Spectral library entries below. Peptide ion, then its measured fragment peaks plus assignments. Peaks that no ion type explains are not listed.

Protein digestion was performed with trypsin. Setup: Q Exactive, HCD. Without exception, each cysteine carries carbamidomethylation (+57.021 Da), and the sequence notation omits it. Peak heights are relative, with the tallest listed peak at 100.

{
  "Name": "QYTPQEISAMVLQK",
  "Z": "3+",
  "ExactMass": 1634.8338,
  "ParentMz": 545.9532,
  "mzs": [129.10, 130.09, 131.08, 136.08, 147.11, 159.08, 175.09, 198.12, 203.09, 203.12, 213.16, 226.12, 231.12, 242.15, 257.16, 258.11, 258.15, 264.14, 274.12, 275.10, 275.17, 290.12, 292.13, 302.15, 327.17, 341.22, 355.16, 375.17, 376.15, 388.26, 389.19, 393.18, 456.21, 468.25, 487.32, 600.28, 601.27, 618.29, 618.37, 689.40, 729.32, 747.33, 776.43, 889.52],
  "intensities": [20, 12, 17, 10, 18, 13, 8, 9, 18, 16, 8, 69, 16, 24, 34, 13, 51, 12, 12, 15, 33, 44, 39, 14, 18, 10, 99, 32, 18, 69, 41, 57, 17, 9, 41, 26, 10, 17, 39, 38, 34, 24, 100, 13],
  "annotation": ["y1-H2O", "y1-NH3", "SA-CO internal", "Imm-Y", "y1", "SA internal", "AM-CO internal", "PQ-CO internal", "AM internal", "MV-CO internal", "VL internal", "PQ internal", "MV internal", "LQ internal", "y2-H2O", "QE internal", "y2-NH3", "a2", "b2-H2O", "b2-NH3", "y2", "SAM internal", "b2", "AMV internal", "TPQ internal", "VLQ internal", "PQE internal", "b3-H2O", "b3-NH3", "y3", "SAMV internal", "b3", "TPQE internal", "PQEI internal", "y4", "b5-H2O", "b5-NH3", "b5", "y5", "y6", "b6-H2O", "b6", "y7", "y8"]
}
Assignment confidence: 0.99